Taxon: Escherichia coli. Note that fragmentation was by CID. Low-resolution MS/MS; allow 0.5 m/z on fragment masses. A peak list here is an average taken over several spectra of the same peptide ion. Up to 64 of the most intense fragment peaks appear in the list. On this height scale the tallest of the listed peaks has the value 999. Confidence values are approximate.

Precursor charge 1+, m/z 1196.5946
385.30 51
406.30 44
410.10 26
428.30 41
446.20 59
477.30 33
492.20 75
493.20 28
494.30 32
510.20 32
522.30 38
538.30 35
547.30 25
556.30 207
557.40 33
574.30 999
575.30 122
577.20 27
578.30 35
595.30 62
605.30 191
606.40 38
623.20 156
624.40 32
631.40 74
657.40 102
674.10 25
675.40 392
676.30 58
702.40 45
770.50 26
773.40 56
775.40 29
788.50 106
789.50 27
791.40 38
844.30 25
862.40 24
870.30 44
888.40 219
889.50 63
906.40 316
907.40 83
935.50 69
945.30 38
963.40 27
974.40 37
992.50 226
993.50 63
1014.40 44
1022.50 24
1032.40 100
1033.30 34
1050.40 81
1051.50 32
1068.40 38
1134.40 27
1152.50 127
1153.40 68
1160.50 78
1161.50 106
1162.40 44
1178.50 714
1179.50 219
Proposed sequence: GFGFITPADGSK (secure)
Monoisotopic mass: 1195.5873 Da
Explained intensity: 68%
Bond coverage: 6 of 11
Order taken from the database: G1-F2, G3-F4, P7-D9, G10-S11
Fragment assignments:
556.30  y6-H2O
557.40  y6-H2O 13C
574.30  y6
575.30  y6 13C
605.30  b6-H2O
606.40  b6-H2O 13C
623.20  b6
657.40  y7-H2O
675.40  y7
676.30  y7 13C
788.50  y8
789.50  y8 13C
888.40  b9-H2O
889.50  b9-H2O 13C
906.40  b9
907.40  b9 13C
992.50  y10
993.50  y10 13C
1032.40  b11-H2O
1033.30  b11-H2O 13C
1050.40  b11
1051.50  b11 13C
1178.50  p-H2O